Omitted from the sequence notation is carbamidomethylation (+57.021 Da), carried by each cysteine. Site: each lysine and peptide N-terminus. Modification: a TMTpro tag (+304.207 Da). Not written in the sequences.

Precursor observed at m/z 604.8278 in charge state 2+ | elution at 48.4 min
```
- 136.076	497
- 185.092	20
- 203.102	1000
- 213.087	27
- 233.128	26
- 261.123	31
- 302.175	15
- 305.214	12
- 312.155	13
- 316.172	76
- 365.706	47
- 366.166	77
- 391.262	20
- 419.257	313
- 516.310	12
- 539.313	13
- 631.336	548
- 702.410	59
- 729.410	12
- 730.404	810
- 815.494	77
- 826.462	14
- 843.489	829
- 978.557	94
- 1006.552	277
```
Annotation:
ion	m/z
imm. Y	136.076
y2-H2O	185.092
y2	203.102
int. PD	213.087
int. YP-CO	233.128
int. YP	261.123
cleaved tag	305.214
int. PDV	312.155
y3	366.166
a1	391.262
b1	419.257
b2	516.310
b3	631.336
a4	702.410
b4	730.404
a5	815.494
b5-NH3	826.462
b5	843.489
a6	978.557
b6	1006.552
Rank 1: NPDVLYPS
Match confidence: 0.99
Next best: none close
Theoretical neutral mass: 1207.6409 Da
Error: +0.1 ppm
Share of listed intensity explained: 97%
Protein: Alpha-1,3/1,6-mannosyltransferase ALG2 (Alg2, Q9DBE8)
Position in protein: 195-202
Taxon: Mus musculus
Precursor neutral mass: 1207.641 Da
Specificity: one end was not made by the enzyme

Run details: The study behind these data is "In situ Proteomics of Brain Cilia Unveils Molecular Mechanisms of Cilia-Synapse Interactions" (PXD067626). Material from Mus musculus was analysed. Sample details: extract: streptavidin-enriched biotinylated proteins; fraction: fraction 3. enzyme=trypsin. Precursor fragmentation: HCD.